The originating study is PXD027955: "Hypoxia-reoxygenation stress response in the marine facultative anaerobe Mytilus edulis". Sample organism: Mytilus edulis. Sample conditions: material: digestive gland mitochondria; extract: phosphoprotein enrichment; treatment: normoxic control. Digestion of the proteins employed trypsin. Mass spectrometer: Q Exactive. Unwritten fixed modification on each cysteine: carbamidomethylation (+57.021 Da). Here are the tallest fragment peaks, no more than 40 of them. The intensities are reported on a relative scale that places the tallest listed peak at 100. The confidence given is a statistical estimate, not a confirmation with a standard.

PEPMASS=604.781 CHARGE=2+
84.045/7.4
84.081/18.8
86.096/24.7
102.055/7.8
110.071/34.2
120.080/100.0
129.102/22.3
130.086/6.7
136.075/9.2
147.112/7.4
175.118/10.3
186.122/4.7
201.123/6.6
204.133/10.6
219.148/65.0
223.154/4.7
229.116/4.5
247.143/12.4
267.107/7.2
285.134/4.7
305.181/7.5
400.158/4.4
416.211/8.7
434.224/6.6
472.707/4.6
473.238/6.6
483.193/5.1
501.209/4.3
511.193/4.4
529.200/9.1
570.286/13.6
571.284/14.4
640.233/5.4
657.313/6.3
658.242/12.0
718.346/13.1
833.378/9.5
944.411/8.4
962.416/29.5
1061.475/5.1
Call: FVEDFHETGK (confidence 99%)
Calculated mass: 1207.5510 Da
Backbone bonds with an ion: 9 of 9
Source protein: Uncharacterized protein (MEDL_12583, A0A8S3QXK3)
Protein's organism: Mytilus edulis
Order not fixed by the main ion series: none
Ion assignments:
84.045 imm E-H2O
84.081 imm K-NH3
102.055 imm E
110.071 imm H
120.080 imm F
129.102 y1-H2O
130.086 y1-NH3
147.112 y1
186.122 y2-H2O
201.123 internal VE-CO
204.133 y2
219.148 a2
229.116 internal VE
247.143 b2
267.107 internal HE
285.134 internal FH
305.181 y3
400.158 internal DFH
416.211 y4-H2O
434.224 y4
472.707 y8-H2O++
529.200 internal EDFH
571.284 y5
718.346 y6
833.378 y7
944.411 y8-H2O
962.416 y8
1061.475 y9